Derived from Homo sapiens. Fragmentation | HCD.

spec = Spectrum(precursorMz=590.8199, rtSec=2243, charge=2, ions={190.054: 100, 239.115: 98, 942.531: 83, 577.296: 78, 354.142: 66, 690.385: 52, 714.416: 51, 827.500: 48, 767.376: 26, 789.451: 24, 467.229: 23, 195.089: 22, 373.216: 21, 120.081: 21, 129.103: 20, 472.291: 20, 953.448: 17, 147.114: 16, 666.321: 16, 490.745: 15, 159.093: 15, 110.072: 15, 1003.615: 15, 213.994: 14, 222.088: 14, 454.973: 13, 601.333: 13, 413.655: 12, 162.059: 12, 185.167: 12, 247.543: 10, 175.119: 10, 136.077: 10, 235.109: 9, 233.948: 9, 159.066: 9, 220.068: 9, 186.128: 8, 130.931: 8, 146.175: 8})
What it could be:
  THDIIEVPTR - secure, 99%
Mods: none
Molecular formula: C51H85N15O17
Theoretical neutral mass: 1179.6248 Da
Mass error: +0.4 ppm
Explained intensity: 43%
Protein match: WASH complex subunit 5 (WASHC5, Q12768)
Protein's organism: Homo sapiens
Precursor neutral mass: 1179.625 Da
Order not fixed by the main ion series: T1-H2, P8-T9
Annotation: 239.115 b2+, 942.531 y8+, 354.142 b3+, 714.416 y6+, 827.500 y7+, 467.229 b4+, 373.216 y3+, 472.291 y4+, 110.072 imm(H), 601.333 y5+, 175.119 y1+